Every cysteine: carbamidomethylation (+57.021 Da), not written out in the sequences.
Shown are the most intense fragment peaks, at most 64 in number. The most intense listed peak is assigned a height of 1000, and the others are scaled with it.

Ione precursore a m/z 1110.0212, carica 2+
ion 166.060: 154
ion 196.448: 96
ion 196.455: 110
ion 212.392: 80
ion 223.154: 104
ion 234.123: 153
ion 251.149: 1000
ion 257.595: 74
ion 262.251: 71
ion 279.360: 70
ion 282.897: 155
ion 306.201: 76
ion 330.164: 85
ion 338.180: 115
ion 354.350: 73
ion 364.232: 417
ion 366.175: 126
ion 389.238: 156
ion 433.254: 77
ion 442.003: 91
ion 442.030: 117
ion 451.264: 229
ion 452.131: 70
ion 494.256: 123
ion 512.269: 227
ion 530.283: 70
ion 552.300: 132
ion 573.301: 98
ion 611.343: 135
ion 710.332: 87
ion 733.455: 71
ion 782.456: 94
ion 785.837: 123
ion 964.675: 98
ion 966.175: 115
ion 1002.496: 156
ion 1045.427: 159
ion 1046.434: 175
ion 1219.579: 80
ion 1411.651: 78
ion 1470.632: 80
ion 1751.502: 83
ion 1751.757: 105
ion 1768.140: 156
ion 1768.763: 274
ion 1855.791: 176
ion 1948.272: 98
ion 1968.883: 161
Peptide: LHISPSNMTNQNTNDYLEK - probable, 90%
Modified residues: none | Chemical formula: C93H147N27O34S | Mass error: -2.1 ppm | Protein: Histone deacetylase 1 (HDAC1, A0A671WHX6) | Protein positions: 344-362
Matched peaks: 223.154 -> a2, 251.149 -> b2, 338.180 -> int. HIS, 364.232 -> b3, 389.238 -> y3, 433.254 -> b4-18, 451.264 -> b4, 552.300 -> y4, 1470.632 -> y12, 1751.757 -> y15-17, 1768.763 -> y15, 1855.791 -> y16, 1968.883 -> y17

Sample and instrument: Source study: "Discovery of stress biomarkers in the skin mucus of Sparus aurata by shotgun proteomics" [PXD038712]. The sample originates from Sparus aurata. The sample: material: skin mucus; treatment: hypoxia. Protein digestion was performed with trypsin. MS/MS acquired on Q Exactive.